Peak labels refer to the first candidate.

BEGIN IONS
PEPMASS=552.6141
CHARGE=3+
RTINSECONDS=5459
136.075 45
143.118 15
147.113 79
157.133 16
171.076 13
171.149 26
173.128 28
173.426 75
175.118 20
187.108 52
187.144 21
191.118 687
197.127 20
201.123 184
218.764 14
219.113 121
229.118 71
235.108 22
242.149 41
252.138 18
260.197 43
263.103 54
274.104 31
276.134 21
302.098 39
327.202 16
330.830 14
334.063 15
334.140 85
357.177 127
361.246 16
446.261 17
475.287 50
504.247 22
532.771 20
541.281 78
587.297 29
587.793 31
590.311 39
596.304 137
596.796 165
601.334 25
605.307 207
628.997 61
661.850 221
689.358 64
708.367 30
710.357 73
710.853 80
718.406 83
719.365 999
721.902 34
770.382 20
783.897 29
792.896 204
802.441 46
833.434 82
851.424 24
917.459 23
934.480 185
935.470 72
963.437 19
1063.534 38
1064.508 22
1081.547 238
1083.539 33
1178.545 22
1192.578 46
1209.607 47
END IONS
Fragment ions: y1 +K (147.113); y2 +L (260.197); y3 +T (361.246); y4 +N (475.287); y5 +D (590.311); y6 +K (718.406); y7 +D (833.434); y8 +T (934.480); y9 +F (1081.547); y9++ (541.281); y10 +Q (1209.607); y10++ (605.307); y11++ +I (661.850); y12++ +D (719.365); y13++ +F (792.896); b2 +AF (219.113); b3 +D (334.140); y8-NH3 (917.459); y9-H2O (1063.534); y9-NH3++ (532.771); y10-NH3 (1192.578); y10-H2O++ (596.304); y10-NH3++ (596.796); y12-H2O++ (710.357); y12-NH3++ (710.853); y13-H2O++ (783.897); a2 (191.118); int DI-CO (201.123); int DI (229.118); int FD-CO (235.108); int IQ (242.149); int FD (263.103); int QF (276.134); int DIQ (357.177); int FDIQ (504.247)
Likeliest peptide: AFDIQFTDKDNTLK
How sure: secure
Modified residues: none | Elemental formula: C74H114N18O25 | Error: +0.1 ppm | Backbone bonds with an ion: 13 of 13 | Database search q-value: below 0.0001 | Neutral mass: 1654.820 Da | Order not shown by the fragments: none

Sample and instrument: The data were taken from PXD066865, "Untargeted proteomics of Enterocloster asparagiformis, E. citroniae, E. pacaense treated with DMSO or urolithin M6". Recorded for this sample: material: cell lysate; treatment: vehicle (DMSO); time: 4 h. Protease used: trypsin. The instrument was Orbitrap Fusion.